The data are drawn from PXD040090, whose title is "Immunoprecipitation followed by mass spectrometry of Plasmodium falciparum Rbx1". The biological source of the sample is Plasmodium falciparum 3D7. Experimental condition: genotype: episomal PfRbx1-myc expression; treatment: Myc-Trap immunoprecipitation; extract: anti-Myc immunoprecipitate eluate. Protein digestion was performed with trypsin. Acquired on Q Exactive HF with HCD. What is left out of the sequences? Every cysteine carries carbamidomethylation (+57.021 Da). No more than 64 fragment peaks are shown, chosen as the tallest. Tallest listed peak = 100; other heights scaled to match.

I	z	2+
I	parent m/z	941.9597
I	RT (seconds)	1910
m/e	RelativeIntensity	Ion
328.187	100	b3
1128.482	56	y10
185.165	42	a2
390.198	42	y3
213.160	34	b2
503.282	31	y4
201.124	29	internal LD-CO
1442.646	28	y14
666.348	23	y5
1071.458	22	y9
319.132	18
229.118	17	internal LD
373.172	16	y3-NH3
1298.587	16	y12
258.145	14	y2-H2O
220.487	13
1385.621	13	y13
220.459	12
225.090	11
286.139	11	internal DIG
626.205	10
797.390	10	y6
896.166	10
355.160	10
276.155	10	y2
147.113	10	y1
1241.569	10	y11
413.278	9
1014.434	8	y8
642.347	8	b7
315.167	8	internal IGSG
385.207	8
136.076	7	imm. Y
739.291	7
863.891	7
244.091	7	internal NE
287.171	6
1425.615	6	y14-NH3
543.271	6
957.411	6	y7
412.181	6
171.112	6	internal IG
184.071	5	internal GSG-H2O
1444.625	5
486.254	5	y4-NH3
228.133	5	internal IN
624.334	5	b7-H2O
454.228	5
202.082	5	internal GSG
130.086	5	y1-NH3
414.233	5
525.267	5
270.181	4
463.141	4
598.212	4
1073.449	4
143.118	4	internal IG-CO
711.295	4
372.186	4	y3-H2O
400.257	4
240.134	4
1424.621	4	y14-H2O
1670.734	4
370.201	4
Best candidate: VLDIGSGLGGGCMYINEK (99%)
Chemical formula: C80H131N21O27S2
Theoretical neutral mass: 1881.8965 Da
Bonds covered: 16 of 17